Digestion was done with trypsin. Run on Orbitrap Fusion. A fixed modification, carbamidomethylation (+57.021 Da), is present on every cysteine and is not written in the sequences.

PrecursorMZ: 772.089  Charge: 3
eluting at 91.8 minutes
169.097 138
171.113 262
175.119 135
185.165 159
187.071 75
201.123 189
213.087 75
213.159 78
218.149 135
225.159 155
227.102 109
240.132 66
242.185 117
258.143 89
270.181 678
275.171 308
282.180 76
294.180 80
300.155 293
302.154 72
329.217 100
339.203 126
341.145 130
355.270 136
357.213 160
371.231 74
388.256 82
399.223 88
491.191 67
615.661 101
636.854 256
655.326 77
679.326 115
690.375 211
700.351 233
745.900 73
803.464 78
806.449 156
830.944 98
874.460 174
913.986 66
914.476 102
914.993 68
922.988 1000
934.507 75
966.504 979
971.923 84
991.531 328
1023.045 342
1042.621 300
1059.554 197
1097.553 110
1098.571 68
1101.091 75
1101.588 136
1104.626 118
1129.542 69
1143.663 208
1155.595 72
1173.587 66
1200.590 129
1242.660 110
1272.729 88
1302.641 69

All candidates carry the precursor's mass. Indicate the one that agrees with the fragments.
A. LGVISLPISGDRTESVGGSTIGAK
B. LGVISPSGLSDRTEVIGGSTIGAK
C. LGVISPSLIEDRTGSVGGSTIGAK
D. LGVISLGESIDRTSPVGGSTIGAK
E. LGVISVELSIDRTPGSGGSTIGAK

Candidate B, LGVISPSGLSDRTEVIGGSTIGAK. Series b and y, matched ions: 10 for A, 14 for B, 12 for C, 10 for D and 10 for E.

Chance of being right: 99%
Explained peaks: 218.15 y2+ | 275.17 y3+ | 388.26 y4+ | 690.38 y8+ | 803.46 y9+ | 745.90 y15++ | 830.94 y17++ | 874.46 y18++ | 922.99 y19++ | 966.50 y20++ | 1023.05 y21++ | 1101.09 y23++ | 171.11 b2+ | 270.18 b3+ | 201.12 y2-NH3+ | 258.14 y3-NH3+ | 371.23 y4-NH3+ | 913.99 y19-H2O++ | 914.48 y19-NH3++ | 242.19 a3+ | 185.17 VI-CO internal | 213.16 VI internal | 357.21 GVIS internal | 399.22 EVIG internal | 1101.59 y23++ isotope